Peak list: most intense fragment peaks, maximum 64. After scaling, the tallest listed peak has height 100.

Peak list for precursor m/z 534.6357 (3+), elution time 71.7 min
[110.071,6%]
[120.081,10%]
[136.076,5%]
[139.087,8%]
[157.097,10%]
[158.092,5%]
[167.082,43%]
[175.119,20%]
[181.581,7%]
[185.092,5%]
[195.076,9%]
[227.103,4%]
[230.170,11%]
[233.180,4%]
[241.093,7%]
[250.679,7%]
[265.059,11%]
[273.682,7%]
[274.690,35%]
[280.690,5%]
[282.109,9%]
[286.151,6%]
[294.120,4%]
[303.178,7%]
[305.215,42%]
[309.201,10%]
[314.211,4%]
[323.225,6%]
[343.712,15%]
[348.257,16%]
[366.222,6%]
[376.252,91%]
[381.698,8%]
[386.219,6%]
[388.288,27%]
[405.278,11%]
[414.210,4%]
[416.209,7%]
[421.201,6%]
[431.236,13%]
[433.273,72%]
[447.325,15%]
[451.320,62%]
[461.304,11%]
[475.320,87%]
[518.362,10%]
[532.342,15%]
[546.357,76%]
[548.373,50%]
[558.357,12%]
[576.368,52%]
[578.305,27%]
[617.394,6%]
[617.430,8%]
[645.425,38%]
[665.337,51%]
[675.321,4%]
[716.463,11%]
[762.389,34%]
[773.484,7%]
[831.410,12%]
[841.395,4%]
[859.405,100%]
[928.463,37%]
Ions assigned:
mz,ion
451.32,y1
548.37,y2
274.69,y2(2+)
433.27,b1
546.36,b2
645.43,b3
716.46,b4
773.48,b5
617.39,y3-H3PO4
309.20,y3-H3PO4(2+)
366.22,y4-H3PO4(2+)
405.28,a1
518.36,a2
617.43,a3
305.22,tag ion
Proposed peptides:
1. [TMTpro]-QLVAGNS[Phospho]PK[TMTpro] | 0.99
Mods: a TMTpro tag on the N-terminus, phosphorylation on S7 and a TMTpro tag on K9
Molecular formula: C55[13C]14H119N14[15N]4O22P
Calculated monoisotopic mass: 1600.8835 Da
Explained intensity: 34%
Bond coverage: 7 of 8
Taxon: Homo sapiens
Precursor neutral mass: 1600.885 Da

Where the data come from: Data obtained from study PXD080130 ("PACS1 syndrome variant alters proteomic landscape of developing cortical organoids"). The biological source of the sample is Homo sapiens. Conditions of this sample: material: cortical organoids. Protease: trypsin. Fragmentation was carried out by HCD, with Orbitrap Fusion Lumos as the instrument.